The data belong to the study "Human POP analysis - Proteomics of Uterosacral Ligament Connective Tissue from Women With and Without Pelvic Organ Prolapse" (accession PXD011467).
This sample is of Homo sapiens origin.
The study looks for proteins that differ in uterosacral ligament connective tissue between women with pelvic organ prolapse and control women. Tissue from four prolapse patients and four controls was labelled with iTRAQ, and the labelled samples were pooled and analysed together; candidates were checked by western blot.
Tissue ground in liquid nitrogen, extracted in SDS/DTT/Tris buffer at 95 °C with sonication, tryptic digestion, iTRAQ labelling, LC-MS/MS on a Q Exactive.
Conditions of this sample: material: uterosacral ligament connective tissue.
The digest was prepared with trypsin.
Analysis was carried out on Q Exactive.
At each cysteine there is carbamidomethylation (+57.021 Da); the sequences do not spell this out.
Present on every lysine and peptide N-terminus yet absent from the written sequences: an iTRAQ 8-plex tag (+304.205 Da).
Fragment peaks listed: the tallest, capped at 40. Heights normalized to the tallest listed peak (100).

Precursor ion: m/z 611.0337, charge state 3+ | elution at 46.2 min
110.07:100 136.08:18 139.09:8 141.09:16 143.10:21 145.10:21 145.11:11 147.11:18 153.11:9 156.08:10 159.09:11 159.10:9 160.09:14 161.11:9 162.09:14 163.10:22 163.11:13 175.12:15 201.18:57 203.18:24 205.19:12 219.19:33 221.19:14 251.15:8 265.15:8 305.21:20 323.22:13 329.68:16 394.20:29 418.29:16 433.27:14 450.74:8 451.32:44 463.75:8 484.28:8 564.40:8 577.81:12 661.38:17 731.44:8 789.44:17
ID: QLDQHLDLLK
Certainty: very strong, 99%
Modifications: only the fixed ones
Formula: C68[13C]14H139N21[15N]2O23
Calculated monoisotopic mass: 1830.0825 Da
Precursor error: -1.7 ppm
Explained intensity: 33%
Bonds covered: 7 of 9
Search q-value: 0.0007
Source protein: Laminin subunit beta-2 (LAMB2, P55268)
Protein's organism: Homo sapiens
Residues whose order the peaks leave open: L2-D3, L6-D7
Fragment ions: 451.32: y(1), 564.40: y(2), 433.27: b(1), 661.38: b(3), 789.44: b(4), 463.75: b(5)(2+), 577.81: b(7)(2+), 110.07: imm H, 305.21: intact tag